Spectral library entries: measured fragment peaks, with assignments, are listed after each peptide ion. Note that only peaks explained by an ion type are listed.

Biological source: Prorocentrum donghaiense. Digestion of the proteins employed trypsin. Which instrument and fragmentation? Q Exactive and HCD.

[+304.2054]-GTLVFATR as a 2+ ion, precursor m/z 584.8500
peak_mz: 158.092 ab: 265 id: y1-NH3
peak_mz: 175.119 ab: 999 id: y1
peak_mz: 259.140 ab: 191 id: y2-NH3
peak_mz: 305.208 ab: 359 id: intact tag
peak_mz: 362.231 ab: 196 id: b1
peak_mz: 463.276 ab: 187 id: b2
peak_mz: 576.363 ab: 335 id: b3
peak_mz: 675.430 ab: 350 id: b4
Reliability: 99%

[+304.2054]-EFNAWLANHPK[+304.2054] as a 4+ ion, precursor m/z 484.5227
peak_mz: 110.071 ab: 999 id: Imm-H
peak_mz: 159.092 ab: 841 id: Imm-W
peak_mz: 274.687 ab: 159 id: y2 2+
peak_mz: 305.210 ab: 376 id: intact tag
peak_mz: 434.253 ab: 650 id: b1
peak_mz: 451.315 ab: 603 id: y1
peak_mz: 492.297 ab: 129 id: y6 2+
peak_mz: 548.368 ab: 716 id: y2
peak_mz: 581.320 ab: 119 id: b2
peak_mz: 695.363 ab: 330 id: b3
peak_mz: 766.396 ab: 172 id: b4
Reliability: 99%

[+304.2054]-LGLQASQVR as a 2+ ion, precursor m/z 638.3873
peak_mz: 101.071 ab: 200 id: Imm-Q
peak_mz: 158.092 ab: 116 id: y1-NH3
peak_mz: 175.119 ab: 837 id: y1
peak_mz: 257.160 ab: 100 id: y2-NH3
peak_mz: 305.211 ab: 333 id: intact tag
peak_mz: 418.293 ab: 597 id: b1
peak_mz: 475.316 ab: 286 id: b2
peak_mz: 560.315 ab: 215 id: y5
peak_mz: 688.371 ab: 196 id: y6
peak_mz: 716.460 ab: 116 id: b4
peak_mz: 801.453 ab: 220 id: y7
peak_mz: 858.479 ab: 999 id: y8
Reliability: 99%